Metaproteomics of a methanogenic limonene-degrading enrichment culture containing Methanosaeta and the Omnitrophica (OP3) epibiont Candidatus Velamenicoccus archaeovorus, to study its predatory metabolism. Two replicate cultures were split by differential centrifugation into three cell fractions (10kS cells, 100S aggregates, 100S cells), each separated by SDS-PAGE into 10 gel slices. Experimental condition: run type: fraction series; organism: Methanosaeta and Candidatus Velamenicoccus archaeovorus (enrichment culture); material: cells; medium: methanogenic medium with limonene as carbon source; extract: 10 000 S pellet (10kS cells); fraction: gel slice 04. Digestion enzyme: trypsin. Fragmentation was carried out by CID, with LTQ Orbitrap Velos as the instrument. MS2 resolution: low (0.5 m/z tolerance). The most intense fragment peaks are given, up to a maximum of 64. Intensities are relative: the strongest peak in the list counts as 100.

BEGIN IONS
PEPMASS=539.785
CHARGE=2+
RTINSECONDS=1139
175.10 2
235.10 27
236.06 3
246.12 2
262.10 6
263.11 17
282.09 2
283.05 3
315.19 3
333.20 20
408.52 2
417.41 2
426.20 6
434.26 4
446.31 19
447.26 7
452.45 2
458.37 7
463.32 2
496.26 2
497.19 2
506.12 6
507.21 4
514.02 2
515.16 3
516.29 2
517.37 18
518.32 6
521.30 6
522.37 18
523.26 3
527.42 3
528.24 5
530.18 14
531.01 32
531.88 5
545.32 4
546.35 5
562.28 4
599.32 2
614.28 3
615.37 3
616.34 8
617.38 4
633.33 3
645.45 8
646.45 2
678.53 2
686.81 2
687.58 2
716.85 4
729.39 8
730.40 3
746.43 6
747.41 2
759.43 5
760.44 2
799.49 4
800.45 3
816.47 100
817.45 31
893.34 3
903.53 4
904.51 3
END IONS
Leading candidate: YVGNQAIASR
Posterior probability: 99%
Molecular formula: C46H75N15O15
Calculated mass: 1077.5567 Da
Measured neutral mass: 1077.555 Da
Residues the ladder does not order: none
Peak annotations: 175.10 y1+, 235.10 a2+, 262.10 y2+, 263.11 b2+, 315.19 y3-H2O+, 333.20 y3+, 434.26 b4+, 446.31 y4+, 447.26 y4+ isotope, 458.37 y9++, 517.37 y5+, 518.32 y5+ isotope, 531.01 precursor-H2O++, 545.32 b5-NH3+, 562.28 b5+, 615.37 b6-H2O+, 616.34 b6-NH3+, 617.38 b6-NH3+ isotope, 633.33 b6+, 645.45 y6+, 646.45 y6+ isotope, 729.39 b7-NH3+, 730.40 b7-NH3+ isotope, 746.43 b7+, 747.41 b7+ isotope, 759.43 y7+, 760.44 y7+ isotope, 816.47 y8+, 904.51 b9+